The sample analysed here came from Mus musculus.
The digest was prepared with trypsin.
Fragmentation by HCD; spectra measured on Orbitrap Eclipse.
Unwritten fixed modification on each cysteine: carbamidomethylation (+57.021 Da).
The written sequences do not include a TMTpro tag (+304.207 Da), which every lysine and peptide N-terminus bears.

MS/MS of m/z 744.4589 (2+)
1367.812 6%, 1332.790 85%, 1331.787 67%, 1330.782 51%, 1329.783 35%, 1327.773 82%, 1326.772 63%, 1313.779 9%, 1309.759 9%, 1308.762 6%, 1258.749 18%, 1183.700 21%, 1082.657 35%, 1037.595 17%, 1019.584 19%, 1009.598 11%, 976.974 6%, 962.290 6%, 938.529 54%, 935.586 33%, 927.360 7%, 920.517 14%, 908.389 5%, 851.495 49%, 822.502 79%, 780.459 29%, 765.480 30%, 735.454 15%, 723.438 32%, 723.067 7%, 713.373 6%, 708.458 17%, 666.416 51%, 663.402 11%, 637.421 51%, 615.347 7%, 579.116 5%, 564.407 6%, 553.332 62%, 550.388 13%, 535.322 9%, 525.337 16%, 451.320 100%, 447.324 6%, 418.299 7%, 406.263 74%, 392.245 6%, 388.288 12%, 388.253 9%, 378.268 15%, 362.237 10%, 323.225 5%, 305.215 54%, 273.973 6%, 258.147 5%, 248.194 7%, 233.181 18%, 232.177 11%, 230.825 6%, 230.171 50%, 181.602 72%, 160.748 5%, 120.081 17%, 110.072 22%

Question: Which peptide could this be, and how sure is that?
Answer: TFLGGASVK
Estimated probability: 0.99
Also possible: none in contention

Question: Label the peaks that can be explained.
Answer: 120.081 -> immonium F, 258.147 -> int(ASV), 305.215 -> cleaved tag, 378.268 -> a1+, 406.263 -> b1+, 451.320 -> y1+, 525.337 -> a2+, 535.322 -> b2-H2O+, 550.388 -> y2+, 553.332 -> b2+, 637.421 -> y3+, 666.416 -> b3+, 708.458 -> y4+, 723.438 -> b4+, 735.454 -> p-H2O++, 765.480 -> y5+, 780.459 -> b5+, 822.502 -> y6+, 851.495 -> b6+, 920.517 -> b7-H2O+, 935.586 -> y7+, 938.529 -> b7+, 1009.598 -> a8+, 1019.584 -> b8-H2O+, 1037.595 -> b8+, 1082.657 -> y8+